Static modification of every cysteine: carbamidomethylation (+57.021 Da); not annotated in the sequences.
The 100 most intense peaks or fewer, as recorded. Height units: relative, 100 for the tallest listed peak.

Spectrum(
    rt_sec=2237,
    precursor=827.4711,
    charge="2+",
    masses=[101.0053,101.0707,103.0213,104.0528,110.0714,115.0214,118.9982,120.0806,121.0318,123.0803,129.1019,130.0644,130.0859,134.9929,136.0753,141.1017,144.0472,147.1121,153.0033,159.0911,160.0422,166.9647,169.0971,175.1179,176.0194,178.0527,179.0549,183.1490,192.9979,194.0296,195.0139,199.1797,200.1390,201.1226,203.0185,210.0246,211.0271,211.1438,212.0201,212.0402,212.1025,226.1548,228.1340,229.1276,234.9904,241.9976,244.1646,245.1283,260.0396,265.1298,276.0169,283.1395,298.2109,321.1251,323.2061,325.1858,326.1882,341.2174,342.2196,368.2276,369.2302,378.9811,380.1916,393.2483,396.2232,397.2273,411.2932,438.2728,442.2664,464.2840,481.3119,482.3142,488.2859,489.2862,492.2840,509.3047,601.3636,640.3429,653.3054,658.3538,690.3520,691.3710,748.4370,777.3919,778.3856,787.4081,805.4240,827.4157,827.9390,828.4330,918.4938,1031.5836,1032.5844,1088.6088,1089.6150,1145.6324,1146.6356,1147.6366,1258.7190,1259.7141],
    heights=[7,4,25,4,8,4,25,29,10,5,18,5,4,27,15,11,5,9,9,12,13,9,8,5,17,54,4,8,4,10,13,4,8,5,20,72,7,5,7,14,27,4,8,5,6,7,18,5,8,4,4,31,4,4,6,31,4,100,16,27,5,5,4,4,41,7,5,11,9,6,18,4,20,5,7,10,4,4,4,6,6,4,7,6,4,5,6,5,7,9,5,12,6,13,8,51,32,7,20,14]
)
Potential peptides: {"APNLLGGPSVFIFPPK": "firm, 99%"}
Modifications: none
Elemental formula: C81H124N18O19
Calculated monoisotopic mass: 1652.9290 Da
Precursor error: -0.8 ppm
Share of listed intensity explained: 53%
Bond coverage: 12 of 15
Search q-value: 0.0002
Order not shown by the fragments: A1-P2, P8-V10
Ions assigned:
imm(F) 120.08
y1-H2O 129.10
y1-NH3 130.09
a2 141.10
y1 147.11
b2 169.10
int(GGP) 212.10
y2-H2O 226.15
int(LGG) 228.13
y2 244.16
b3-H2O 265.13
b3 283.14
y3-H2O 323.21
int(PNL) 325.19
int(PNL) isotope 326.19
y3 341.22
y3 isotope 342.22
a4 368.23
a4 isotope 369.23
b4 396.22
b4 isotope 397.23
int(PNLL) 438.27
a5 481.31
a5 isotope 482.31
y4 488.29
y4 isotope 489.29
b5-NH3 492.28
b5 509.30
y5 601.36
y6 748.44
y9 1031.58
y9 isotope 1032.58
y10 1088.61
y10 isotope 1089.62
y11 1145.63
y11 isotope 1146.64
y11 2nd isotope 1147.64
y12 1258.72
y12 isotope 1259.71

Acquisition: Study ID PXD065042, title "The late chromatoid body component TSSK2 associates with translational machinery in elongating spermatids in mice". The origin of the sample is Mus musculus. Testis lysate in 1% Triton X-100; co-IP with anti-TSSK2 or mouse IgG on Protein G Dynabeads; on-bead digestion; nano-LC C18 40 min gradient; Q Exactive HF DDA top-10 HCD; Mascot/Proteome Discoverer search. Recorded for this sample: strain: C57BL/6; material: testis lysate; treatment: anti-TSSK2 immunoprecipitation; extract: co-immunoprecipitation on Protein G beads. Enzyme used for proteolysis: trypsin. Mass spectrometer: Q Exactive HF. Fragmentation method: HCD.